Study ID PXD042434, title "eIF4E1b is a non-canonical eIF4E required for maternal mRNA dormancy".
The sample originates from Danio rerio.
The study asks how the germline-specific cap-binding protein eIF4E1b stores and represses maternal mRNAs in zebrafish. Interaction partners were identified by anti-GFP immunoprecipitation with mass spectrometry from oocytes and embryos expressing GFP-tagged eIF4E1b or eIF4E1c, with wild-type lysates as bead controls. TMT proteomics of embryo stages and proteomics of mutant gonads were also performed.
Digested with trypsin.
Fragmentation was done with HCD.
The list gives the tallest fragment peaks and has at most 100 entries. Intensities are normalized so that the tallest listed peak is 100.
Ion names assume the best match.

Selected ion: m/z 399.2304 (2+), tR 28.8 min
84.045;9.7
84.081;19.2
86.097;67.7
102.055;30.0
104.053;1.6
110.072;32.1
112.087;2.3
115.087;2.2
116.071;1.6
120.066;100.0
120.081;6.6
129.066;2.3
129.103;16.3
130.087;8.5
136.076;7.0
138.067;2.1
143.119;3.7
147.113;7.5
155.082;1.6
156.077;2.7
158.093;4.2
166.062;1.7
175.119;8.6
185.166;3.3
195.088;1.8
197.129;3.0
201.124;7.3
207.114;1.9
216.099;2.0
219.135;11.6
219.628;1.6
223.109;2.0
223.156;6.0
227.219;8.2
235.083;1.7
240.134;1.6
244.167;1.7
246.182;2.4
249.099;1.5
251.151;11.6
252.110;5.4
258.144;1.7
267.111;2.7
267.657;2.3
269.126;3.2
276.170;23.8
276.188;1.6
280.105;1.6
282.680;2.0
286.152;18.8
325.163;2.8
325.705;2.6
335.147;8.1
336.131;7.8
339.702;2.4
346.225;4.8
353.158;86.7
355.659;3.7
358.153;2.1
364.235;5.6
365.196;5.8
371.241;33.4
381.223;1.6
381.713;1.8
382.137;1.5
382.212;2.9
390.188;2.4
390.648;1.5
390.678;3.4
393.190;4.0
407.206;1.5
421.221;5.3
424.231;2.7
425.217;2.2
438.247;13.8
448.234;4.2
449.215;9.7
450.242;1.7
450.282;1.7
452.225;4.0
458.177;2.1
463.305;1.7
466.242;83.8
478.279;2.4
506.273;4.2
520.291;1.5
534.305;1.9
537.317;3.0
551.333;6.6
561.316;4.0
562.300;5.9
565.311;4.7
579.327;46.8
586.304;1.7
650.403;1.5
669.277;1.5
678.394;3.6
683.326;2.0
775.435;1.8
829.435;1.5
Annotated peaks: 120.066 y1, 353.158 b3, 466.242 b4, 86.097 imm(L/I), 579.327 b5, 110.072 imm(H), 102.055 y1-H2O, 438.247 a4, 251.151 int HI, 219.135 y2, 449.215 b4-NH3, 335.147 b3-H2O, 336.131 b3-NH3, 201.124 y2-H2O, 551.333 a5, 223.156 int HI-CO, 562.300 b5-NH3, 365.196 int NHI, 364.235 int HII, 252.110 int NH, 448.234 b4-H2O, 561.316 b5-H2O, 678.394 b6, 325.163 a3, 339.702 b6 2+, 478.279 int NHII, 216.099 b2, 282.680 y5-H2O 2+, 463.305 int HIIV, 650.403 a6
Peptide call: TNHIIVT
Confidence: highly likely
Next best: -
Mods: none | Molecular formula: C35H60N10O11 | Monoisotopic mass: 796.4443 Da | Error: +2.4 ppm | Share of listed intensity explained: 65% | Backbone bonds with an ion: 5 of 6 | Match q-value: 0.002 | Neutral mass: 796.446 Da | Order not shown by the fragments: T1-N2